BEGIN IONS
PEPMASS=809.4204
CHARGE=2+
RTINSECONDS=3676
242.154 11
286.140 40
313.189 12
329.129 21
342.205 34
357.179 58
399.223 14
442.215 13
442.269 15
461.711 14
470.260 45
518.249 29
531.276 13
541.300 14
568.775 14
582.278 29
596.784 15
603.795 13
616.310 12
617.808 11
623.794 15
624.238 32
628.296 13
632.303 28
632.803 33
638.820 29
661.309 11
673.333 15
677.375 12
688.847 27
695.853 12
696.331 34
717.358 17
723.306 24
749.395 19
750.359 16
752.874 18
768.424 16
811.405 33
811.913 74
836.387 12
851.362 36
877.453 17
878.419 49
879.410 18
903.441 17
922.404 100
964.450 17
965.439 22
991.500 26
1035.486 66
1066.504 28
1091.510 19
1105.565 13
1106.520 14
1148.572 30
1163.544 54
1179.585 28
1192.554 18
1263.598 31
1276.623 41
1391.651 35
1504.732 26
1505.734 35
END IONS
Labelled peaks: 1035.49 y_8; 518.25 y_8^2+; 1148.57 y_9; 695.85 y_11^2+; 1504.73 y_12; 752.87 y_12^2+; 357.18 b_3; 470.26 b_4; 768.42 b_7; 442.27 a_4; 1505.73 y_12 isotope
Rank 1: INELIQGNMQRC(+71.04)K, 98%
Mods: propionamide on C12; Calculated monoisotopic mass: 1616.8127 Da; Matched intensity: 21%; Bonds covered: 6 of 12; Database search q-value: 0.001; Protein: Histone deacetylase complex subunit SAP130 (SAP130, Q9H0E3); Protein positions: 991-1003; Organism: Homo sapiens

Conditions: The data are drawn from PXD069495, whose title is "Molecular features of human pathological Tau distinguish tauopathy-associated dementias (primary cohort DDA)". The biological source of the sample is Homo sapiens. Cortex homogenised, sarkosyl-insoluble fraction isolated by ultracentrifugation, FASP trypsin digestion with acrylamide alkylation, C18 desalting; nanoElute C18 90 min gradient on timsTOF Pro in DDA-PASEF mode. Recorded for this sample: material: cerebral cortex; clinical group: Alzheimer disease; extract: sarkosyl-insoluble fraction. Digest: trypsin. Data were collected on timsTOF Pro.